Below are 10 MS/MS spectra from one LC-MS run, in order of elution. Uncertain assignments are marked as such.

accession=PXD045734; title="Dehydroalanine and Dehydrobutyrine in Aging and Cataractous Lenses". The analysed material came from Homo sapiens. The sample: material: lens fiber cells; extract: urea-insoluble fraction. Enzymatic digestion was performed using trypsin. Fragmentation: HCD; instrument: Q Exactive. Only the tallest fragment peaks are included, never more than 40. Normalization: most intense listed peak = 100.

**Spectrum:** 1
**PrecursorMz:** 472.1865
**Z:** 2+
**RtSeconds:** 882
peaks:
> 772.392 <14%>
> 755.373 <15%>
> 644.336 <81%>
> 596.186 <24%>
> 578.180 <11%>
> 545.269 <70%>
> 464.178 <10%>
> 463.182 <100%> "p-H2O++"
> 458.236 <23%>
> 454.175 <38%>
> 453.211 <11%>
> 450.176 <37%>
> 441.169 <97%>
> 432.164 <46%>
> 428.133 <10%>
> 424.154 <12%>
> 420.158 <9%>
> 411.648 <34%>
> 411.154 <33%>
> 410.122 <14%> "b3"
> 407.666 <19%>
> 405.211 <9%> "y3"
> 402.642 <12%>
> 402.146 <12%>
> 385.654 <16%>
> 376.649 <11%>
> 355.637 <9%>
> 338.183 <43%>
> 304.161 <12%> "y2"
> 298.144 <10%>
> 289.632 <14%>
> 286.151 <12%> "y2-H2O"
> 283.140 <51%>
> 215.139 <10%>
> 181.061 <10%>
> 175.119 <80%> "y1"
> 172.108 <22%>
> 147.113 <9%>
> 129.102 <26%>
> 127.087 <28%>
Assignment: EIEETER, carrying a calcium ion in place of two protons (+37.947 Da) at an undetermined site
Chance of being right: 0.35

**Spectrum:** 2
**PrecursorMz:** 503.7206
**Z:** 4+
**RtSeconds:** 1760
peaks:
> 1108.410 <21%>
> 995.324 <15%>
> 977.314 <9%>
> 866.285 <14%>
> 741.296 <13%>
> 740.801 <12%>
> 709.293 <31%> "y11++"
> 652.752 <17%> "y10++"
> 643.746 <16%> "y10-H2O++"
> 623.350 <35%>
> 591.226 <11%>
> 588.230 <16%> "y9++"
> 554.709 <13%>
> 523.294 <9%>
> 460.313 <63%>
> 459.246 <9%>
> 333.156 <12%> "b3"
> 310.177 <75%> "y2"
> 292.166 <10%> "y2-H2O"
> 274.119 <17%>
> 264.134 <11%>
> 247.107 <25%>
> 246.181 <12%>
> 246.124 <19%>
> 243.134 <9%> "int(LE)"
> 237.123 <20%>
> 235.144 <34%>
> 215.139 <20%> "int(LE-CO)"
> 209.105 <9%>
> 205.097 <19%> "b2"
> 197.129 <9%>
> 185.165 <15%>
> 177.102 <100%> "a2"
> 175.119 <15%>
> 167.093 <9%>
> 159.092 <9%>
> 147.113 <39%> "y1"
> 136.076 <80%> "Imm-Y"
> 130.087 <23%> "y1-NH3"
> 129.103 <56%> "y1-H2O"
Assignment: GFQYVLEC(+57.02)DH(+57.02)HSGDYK
Chance of being right: 0.15
Other contenders: GFQYVLEC(+57.02)DHH(+57.02)SGDYK (0.15)
The peaks do not settle the modification site.

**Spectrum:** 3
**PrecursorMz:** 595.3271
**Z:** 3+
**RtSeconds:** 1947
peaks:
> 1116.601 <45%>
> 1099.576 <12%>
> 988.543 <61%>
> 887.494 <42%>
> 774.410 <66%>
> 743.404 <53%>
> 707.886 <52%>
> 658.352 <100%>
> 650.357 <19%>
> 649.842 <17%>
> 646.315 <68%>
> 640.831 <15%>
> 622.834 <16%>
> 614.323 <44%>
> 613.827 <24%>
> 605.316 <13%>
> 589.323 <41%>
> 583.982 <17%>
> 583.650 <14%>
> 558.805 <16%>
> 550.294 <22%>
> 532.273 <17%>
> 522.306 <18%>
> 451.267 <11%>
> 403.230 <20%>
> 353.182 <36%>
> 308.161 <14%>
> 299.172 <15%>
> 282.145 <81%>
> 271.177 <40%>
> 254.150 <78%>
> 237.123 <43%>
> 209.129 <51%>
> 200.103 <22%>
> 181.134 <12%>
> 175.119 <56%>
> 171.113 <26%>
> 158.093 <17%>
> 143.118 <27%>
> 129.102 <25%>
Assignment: unidentified

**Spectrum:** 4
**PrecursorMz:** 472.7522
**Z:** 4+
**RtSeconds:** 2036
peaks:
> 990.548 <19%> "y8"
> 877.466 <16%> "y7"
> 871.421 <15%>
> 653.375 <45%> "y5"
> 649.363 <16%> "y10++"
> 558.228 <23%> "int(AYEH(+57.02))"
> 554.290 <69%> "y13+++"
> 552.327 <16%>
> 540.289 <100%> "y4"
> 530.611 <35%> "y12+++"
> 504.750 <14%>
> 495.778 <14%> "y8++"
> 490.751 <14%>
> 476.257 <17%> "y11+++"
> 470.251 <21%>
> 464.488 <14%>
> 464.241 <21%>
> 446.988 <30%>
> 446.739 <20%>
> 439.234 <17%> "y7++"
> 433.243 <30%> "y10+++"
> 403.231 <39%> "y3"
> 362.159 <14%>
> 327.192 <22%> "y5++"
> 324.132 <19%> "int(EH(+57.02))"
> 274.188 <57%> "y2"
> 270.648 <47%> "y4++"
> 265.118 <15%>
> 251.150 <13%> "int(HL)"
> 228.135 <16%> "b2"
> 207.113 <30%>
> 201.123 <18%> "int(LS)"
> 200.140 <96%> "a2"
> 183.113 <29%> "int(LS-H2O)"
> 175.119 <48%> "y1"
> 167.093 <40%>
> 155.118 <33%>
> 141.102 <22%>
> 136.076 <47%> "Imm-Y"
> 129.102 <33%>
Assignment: NIAYEH(+57.02)ILSHLHEVR
Chance of being right: 0.65
Other contenders: (+57.02)-NIAYEHILSHLHEVR (0.10)
The peaks do not settle the modification site.

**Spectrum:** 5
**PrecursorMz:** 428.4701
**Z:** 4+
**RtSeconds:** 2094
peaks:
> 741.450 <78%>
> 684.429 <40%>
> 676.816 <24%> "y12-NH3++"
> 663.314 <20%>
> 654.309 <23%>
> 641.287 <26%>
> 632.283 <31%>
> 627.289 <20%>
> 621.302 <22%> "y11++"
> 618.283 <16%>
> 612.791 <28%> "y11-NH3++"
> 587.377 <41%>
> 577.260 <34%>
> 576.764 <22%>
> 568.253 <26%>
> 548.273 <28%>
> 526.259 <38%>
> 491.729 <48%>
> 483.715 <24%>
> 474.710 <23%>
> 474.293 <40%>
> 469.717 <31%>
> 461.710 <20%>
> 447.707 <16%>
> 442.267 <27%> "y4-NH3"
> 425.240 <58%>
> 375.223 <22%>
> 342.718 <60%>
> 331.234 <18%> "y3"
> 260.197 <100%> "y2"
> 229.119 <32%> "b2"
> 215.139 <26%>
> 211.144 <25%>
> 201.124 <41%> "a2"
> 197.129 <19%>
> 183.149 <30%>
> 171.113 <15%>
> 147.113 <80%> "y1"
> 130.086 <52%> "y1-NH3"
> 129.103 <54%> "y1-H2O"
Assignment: VELQAQTTTLEQAIK + a calcium ion in place of two protons (+37.947 Da) (site open)
Chance of being right: 0.40

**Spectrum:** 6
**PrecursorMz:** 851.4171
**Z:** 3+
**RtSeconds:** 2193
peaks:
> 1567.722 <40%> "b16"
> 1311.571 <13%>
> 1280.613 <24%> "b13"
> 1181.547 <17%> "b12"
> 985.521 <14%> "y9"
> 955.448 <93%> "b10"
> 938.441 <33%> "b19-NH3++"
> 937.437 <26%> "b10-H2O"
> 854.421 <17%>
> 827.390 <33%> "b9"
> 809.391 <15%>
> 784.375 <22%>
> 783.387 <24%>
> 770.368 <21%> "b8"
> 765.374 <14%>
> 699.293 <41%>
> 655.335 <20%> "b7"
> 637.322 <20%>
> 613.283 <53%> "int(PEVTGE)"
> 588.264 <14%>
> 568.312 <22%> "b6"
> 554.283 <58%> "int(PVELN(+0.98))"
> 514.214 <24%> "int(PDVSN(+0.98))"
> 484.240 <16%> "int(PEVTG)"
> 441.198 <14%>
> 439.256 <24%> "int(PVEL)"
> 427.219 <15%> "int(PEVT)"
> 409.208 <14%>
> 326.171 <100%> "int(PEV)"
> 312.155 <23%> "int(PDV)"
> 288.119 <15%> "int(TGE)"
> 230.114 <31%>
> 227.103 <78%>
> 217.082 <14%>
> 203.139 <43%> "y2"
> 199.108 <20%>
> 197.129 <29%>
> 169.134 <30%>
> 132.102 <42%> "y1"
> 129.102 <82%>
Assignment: GAKPDVSN(+0.98)GQPEVTGEPVELN(+0.98)TQAL
Chance of being right: 0.55
Other contenders: GAKPDVSN(+0.98)GQPEVTGEPVELNTQ(+0.98)AL (0.35)
The peaks do not settle the modification site.
Protein's organism: Homo sapiens

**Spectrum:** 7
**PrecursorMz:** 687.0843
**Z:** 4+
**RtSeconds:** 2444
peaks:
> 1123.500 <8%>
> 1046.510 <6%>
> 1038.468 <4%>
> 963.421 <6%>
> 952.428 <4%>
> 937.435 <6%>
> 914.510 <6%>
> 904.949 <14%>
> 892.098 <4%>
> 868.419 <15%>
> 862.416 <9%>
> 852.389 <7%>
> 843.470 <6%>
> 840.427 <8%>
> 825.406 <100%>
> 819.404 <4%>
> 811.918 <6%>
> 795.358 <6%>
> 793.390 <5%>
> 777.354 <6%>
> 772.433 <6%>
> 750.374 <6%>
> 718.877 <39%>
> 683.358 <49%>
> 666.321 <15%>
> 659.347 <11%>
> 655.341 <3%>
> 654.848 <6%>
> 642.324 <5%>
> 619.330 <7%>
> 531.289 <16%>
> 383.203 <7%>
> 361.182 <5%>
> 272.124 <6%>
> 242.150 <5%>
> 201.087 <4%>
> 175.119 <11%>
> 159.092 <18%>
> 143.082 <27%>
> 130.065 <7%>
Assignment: no reliable match

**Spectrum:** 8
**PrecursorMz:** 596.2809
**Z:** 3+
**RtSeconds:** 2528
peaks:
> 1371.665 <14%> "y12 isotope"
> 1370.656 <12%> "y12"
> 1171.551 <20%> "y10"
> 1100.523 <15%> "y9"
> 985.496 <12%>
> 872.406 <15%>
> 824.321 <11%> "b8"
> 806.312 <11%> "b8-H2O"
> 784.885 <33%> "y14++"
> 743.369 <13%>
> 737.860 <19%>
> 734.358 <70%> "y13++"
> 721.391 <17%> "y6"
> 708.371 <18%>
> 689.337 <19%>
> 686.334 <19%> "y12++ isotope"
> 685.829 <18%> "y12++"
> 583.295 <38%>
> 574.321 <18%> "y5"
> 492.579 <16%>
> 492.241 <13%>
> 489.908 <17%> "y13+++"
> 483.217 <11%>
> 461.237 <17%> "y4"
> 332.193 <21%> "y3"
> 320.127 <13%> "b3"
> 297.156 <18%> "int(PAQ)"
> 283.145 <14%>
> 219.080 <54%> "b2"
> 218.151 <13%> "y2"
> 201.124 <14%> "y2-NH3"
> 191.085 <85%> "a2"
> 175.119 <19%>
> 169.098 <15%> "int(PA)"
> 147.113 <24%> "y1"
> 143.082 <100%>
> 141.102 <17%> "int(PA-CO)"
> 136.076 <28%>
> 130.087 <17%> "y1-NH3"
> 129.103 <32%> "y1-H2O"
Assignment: SMTPAQADLEFLENAK, carrying a sodium ion in place of a proton (+21.982 Da) at an undetermined site
Chance of being right: 0.90
Protein's organism: Homo sapiens

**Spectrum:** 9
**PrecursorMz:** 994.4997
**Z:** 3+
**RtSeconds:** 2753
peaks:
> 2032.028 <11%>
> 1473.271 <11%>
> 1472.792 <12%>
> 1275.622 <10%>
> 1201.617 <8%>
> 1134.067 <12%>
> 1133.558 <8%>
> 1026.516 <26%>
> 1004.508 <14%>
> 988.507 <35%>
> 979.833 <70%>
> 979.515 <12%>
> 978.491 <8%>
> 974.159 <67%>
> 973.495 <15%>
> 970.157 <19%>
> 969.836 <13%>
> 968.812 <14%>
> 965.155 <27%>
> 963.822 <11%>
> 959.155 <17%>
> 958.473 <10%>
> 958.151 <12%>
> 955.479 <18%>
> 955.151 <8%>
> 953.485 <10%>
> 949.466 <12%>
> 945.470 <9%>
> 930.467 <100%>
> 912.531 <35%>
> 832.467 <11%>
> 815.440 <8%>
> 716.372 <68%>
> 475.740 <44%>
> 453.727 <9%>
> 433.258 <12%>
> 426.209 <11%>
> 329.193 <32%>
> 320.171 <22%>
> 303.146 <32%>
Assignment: unidentified

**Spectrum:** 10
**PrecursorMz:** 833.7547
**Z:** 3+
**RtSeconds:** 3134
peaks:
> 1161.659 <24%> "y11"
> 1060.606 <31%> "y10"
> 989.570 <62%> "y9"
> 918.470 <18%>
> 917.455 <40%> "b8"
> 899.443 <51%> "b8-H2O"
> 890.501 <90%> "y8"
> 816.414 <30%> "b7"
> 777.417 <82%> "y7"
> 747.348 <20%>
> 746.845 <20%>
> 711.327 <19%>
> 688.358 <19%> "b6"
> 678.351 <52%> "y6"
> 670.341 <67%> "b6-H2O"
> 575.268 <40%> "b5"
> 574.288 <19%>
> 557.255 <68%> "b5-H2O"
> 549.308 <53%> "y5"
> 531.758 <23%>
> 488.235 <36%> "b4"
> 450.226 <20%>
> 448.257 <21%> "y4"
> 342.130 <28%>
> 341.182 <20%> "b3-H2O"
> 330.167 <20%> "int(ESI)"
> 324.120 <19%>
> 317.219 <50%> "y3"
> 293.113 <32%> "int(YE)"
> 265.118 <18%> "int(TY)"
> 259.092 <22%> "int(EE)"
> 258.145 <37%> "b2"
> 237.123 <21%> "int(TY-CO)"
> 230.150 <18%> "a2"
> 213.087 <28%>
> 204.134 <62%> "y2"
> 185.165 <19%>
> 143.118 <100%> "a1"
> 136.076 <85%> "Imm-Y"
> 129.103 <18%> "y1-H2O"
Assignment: (+57.02)-ISTESIQTYEETAVIVETMIGK
Chance of being right: 0.75